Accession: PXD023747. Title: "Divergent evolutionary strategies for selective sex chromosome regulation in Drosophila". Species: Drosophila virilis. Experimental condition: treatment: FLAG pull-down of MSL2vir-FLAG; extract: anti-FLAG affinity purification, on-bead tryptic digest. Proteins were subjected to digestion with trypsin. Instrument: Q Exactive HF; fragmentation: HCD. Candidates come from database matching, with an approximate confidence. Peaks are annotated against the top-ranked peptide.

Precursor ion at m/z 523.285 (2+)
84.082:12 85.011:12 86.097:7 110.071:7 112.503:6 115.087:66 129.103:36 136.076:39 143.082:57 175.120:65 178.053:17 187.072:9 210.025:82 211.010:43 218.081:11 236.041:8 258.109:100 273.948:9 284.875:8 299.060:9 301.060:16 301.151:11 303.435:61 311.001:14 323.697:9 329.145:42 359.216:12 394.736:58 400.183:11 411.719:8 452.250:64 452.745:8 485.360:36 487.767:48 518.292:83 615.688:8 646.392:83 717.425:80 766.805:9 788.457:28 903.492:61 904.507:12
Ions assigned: 175.120 y1; 518.292 y4; 646.392 y5; 323.697 y5²⁺; 717.425 y6; 359.216 y6²⁺; 788.457 y7; 394.736 y7²⁺; 903.492 y8; 452.250 y8²⁺; 487.767 y9²⁺; 143.082 b2; 258.109 b3; 329.145 b4; 400.183 b5; 115.087 a2; 301.151 a4; 187.072 AD internal; 84.082 immonium K-NH3; 86.097 immonium L/I
Shortlist: {"AADAAKTLER": 0.99}
PTMs: none | Calculated mass: 1044.5564 Da | Backbone bonds with an ion: 7 of 9 | Protein match: AAA+ ATPase domain-containing protein (Dvir\GJ23507, B4LWT4) | Position in protein: 60-69 | Species: Drosophila virilis | Order not shown by the fragments: T7-E9